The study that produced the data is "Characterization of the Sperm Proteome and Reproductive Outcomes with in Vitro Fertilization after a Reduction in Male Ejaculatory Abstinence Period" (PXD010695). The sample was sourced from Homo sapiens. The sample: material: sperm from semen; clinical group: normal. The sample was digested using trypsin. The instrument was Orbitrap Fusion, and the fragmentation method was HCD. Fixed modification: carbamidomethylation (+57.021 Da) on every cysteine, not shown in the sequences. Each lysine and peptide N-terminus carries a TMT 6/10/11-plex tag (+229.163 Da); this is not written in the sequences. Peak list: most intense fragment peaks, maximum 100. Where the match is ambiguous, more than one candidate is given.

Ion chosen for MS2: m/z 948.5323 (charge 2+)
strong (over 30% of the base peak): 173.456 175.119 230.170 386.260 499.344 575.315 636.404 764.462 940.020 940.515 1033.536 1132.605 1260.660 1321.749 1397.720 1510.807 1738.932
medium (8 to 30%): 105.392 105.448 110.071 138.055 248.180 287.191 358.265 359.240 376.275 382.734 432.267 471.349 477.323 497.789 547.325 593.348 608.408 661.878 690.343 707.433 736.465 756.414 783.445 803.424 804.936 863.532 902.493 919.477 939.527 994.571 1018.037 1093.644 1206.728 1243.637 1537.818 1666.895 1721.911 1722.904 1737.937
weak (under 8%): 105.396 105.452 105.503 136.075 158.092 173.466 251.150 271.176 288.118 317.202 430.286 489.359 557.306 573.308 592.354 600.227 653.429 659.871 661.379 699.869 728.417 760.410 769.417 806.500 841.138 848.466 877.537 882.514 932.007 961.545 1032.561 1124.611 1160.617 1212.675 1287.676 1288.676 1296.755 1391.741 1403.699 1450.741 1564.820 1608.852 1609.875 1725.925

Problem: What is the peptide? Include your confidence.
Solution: GVLHQVMVLDSEALR [0.99]

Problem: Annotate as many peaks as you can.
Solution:
* 110.071 = immonium H
* 158.092 = y1-NH3+
* 175.119 = y1+
* 230.170 = whole tag
* 251.150 = LH internal
* 271.176 = y2-NH3+
* 287.191 = b1+
* 288.118 = SEA internal
* 358.265 = a2+
* 359.240 = y3+
* 386.260 = b2+
* 471.349 = a3+
* 497.789 = b7++
* 499.344 = b3+
* 547.325 = b8++
* 557.306 = y5-H2O+
* 575.315 = y5+
* 608.408 = a4+
* 636.404 = b4+
* 661.379 = b10++
* 690.343 = y6+
* 736.465 = a5+
* 760.410 = b12-H2O++
* 764.462 = b5+
* 769.417 = b12++
* 803.424 = y7+
* 804.936 = b13++
* 863.532 = b6+
* 902.493 = y8+
* 939.527 = parent-H2O++
* 940.020 = parent-NH3++
* 994.571 = b7+
* 1033.536 = y9+
* 1093.644 = b8+
* 1132.605 = y10+
* 1206.728 = b9+
* 1243.637 = y11-NH3+
* 1260.660 = y11+
* 1321.749 = b10+
* 1397.720 = y12+
* 1510.807 = y13+
* 1537.818 = b12+
* 1608.852 = b13+
* 1609.875 = y14+